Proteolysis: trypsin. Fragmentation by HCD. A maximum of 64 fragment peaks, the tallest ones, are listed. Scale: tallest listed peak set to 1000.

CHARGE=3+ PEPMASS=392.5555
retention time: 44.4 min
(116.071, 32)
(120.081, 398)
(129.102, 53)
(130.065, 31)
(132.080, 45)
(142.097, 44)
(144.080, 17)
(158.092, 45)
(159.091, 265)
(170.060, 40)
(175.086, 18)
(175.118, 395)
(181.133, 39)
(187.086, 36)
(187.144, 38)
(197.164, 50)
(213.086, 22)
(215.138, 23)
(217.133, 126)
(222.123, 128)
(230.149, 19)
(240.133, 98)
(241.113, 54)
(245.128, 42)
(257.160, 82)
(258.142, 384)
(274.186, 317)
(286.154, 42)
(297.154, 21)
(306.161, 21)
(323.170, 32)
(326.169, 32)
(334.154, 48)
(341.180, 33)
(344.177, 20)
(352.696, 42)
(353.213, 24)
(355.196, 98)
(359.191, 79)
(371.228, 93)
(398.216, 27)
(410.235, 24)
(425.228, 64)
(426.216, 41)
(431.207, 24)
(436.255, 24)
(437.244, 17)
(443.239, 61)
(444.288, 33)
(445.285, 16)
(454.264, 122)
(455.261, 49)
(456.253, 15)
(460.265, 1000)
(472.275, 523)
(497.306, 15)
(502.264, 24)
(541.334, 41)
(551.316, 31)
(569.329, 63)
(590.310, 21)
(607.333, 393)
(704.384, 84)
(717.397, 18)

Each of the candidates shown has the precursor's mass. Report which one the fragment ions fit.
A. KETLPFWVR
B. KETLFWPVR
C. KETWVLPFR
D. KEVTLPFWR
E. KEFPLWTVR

A, namely KETLPFWVR. Matches (b and y ions) = 10 for A, 7 for B, 3 for C, 3 for D and 4 for E.

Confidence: 0.99
Ion assignments: y3 460.27; b4 472.28; F immonium 120.08; y1 175.12; y4 607.33; b2 258.14; y2 274.19; W immonium 159.09; y3-17^2+ 222.12; internal PF-28 217.13; b4-18 454.26; b2-18 240.13; y5 704.38; y2-17 257.16; b3 359.19; b5 569.33; y3-17 443.24; internal FW 334.15; y1-17 158.09; internal WV 286.15; internal PF 245.13; y5^2+ 352.70; a5 541.33; internal TL-28 187.14; b3-18 341.18; b5-18 551.32; internal PFW 431.21; internal TL 215.14; y4-17 590.31; internal FW-28 306.16; a2 230.15